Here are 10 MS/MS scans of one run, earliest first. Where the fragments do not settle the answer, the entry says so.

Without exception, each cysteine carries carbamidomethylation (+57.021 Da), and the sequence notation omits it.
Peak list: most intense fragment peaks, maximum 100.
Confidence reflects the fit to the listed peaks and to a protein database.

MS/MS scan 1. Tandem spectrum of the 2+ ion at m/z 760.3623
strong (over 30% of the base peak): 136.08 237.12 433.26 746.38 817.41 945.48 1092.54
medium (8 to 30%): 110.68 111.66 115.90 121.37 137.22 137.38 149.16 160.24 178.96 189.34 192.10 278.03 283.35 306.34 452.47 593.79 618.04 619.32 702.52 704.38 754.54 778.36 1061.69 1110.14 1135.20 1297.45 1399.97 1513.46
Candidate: YTYFQAQADKER
Confidence: 0.90
Elemental formula: C68H98N18O22
Monoisotopic mass: 1518.7103 Da
Explained intensity: 32%
Bonds covered: 4 of 11
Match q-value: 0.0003
Protein's organism: Dicentrarchus labrax
Ions assigned:
* 136.08 = Y immonium
* 237.12 = a2
* 746.38 = y6
* 817.41 = y7
* 945.48 = y8
* 1092.54 = y9

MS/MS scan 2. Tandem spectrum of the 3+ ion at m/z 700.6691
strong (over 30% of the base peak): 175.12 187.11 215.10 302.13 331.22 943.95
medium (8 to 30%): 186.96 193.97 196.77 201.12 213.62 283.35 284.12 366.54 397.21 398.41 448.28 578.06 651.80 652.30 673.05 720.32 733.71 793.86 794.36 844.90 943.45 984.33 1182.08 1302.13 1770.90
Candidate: no confident match

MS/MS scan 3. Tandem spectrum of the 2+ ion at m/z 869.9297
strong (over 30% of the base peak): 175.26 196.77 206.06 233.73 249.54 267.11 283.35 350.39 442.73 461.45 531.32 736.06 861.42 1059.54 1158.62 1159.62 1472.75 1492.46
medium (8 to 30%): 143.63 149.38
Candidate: HEWQVNGLEDLKDR
Confidence: 0.90
Elemental formula: C75H115N23O25
Monoisotopic mass: 1737.8434 Da
Explained intensity: 44%
Bonds covered: 4 of 13
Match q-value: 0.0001
Protein's organism: Dicentrarchus labrax
Ions assigned:
* 267.11 = b2
* 531.32 = y4
* 861.42 = p-NH3 2+
* 1059.54 = y9
* 1158.62 = y10
* 1472.75 = y12

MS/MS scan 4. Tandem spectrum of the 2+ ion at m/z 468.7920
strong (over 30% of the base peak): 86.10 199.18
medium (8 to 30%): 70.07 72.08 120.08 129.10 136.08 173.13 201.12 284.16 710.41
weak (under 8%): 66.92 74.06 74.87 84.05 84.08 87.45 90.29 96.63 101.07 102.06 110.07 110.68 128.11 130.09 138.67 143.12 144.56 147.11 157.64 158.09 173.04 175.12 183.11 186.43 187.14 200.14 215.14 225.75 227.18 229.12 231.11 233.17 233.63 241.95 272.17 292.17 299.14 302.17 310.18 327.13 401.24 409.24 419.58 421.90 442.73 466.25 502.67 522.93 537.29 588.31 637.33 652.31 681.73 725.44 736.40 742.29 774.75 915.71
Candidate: unassigned

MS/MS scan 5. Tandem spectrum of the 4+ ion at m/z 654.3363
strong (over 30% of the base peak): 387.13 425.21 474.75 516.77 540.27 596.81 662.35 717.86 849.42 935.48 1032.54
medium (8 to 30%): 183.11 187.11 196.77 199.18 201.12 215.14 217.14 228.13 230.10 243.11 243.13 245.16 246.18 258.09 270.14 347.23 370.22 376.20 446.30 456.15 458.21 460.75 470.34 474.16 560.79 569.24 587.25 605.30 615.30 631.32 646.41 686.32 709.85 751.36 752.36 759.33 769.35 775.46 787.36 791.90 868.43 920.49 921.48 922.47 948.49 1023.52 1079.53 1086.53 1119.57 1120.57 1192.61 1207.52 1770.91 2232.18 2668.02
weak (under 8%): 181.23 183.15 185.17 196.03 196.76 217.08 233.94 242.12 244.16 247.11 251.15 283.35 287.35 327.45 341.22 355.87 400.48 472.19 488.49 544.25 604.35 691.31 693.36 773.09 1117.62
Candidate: unidentified

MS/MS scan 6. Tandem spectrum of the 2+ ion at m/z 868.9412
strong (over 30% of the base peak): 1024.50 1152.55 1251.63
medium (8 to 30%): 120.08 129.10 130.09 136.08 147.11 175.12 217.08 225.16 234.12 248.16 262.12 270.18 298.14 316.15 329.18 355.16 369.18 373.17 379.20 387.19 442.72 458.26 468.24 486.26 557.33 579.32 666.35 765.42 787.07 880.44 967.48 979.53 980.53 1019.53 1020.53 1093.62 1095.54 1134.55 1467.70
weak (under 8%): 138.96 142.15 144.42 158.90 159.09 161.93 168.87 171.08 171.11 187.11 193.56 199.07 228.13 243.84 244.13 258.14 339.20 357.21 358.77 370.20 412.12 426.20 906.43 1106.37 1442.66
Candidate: KDELQSERNYLWR
Confidence: 0.35
Ions assigned:
* 136.08 = Y immonium
* 159.09 = W immonium
* 175.12 = y1
* 244.13 = b2
* 355.16 = b3-H2O
* 373.17 = b3
* 458.26 = a4
* 468.24 = b4-H2O
* 486.26 = b4
* 1251.63 = y9

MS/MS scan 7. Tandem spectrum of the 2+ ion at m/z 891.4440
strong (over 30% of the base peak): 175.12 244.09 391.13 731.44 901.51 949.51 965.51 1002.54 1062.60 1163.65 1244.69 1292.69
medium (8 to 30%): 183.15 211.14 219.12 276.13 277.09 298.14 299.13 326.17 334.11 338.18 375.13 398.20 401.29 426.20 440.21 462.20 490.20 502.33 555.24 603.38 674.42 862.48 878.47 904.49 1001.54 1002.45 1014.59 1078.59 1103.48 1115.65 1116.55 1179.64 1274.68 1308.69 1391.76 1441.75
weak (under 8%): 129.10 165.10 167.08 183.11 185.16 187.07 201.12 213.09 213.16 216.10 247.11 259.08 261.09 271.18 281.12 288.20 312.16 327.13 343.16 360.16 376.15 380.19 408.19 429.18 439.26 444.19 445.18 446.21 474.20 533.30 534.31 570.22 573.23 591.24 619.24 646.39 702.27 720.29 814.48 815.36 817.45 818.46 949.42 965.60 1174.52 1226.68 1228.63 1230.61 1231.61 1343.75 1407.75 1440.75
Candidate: unknown

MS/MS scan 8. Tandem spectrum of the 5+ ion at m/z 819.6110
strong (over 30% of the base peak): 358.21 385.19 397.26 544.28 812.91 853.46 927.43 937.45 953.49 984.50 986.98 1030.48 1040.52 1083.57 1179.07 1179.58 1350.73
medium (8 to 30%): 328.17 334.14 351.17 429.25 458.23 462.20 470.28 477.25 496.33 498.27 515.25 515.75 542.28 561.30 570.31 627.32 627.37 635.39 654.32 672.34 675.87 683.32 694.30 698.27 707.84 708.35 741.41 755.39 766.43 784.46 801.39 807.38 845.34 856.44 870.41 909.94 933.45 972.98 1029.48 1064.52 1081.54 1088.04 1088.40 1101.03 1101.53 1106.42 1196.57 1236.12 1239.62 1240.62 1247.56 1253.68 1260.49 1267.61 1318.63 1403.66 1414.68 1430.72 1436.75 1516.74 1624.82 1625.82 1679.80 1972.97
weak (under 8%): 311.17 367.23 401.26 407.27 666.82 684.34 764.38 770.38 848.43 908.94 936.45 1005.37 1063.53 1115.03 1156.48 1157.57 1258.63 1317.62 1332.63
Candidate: no peptide assigned
A peptide near this m/z would explain some peaks: KYTHEVDVGQVGVNVPIPVPLPMFSFTGSR [z=4] - y6 654.32, y7 801.39, y9 1029.48, y11 1239.62, b15 1625.82

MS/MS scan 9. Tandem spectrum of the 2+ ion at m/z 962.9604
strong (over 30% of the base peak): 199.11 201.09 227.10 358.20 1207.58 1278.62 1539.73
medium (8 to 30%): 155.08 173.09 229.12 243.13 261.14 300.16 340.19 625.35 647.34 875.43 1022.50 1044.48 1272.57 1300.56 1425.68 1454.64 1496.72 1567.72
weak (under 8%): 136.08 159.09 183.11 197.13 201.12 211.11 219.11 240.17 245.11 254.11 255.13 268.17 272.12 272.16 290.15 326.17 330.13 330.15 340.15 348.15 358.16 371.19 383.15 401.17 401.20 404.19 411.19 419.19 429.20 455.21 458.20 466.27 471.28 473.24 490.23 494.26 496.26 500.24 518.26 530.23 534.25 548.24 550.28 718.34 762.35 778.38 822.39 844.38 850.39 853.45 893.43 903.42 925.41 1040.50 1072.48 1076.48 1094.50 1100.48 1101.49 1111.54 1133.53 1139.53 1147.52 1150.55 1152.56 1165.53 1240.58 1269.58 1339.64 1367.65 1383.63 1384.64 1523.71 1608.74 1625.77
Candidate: unknown

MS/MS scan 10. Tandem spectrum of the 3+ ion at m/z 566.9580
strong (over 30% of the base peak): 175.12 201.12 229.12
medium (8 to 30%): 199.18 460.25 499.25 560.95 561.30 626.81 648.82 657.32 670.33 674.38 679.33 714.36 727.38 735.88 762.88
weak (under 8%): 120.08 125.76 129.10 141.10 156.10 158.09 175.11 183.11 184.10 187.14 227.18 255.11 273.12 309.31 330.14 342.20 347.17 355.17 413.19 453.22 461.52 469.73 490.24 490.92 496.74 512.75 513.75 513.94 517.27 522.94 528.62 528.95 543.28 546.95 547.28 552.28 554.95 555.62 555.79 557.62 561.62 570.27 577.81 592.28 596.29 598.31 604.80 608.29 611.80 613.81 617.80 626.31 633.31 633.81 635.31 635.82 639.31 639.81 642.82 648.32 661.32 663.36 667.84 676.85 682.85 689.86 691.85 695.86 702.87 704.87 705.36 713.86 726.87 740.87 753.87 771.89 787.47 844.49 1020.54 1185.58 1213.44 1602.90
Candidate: not identified

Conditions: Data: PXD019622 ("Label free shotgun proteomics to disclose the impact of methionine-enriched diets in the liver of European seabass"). The sample material stems from Dicentrarchus labrax. The sample: material: liver; time: 85 days of feeding. Proteolytic enzyme: trypsin. The peptides were measured on Q Exactive.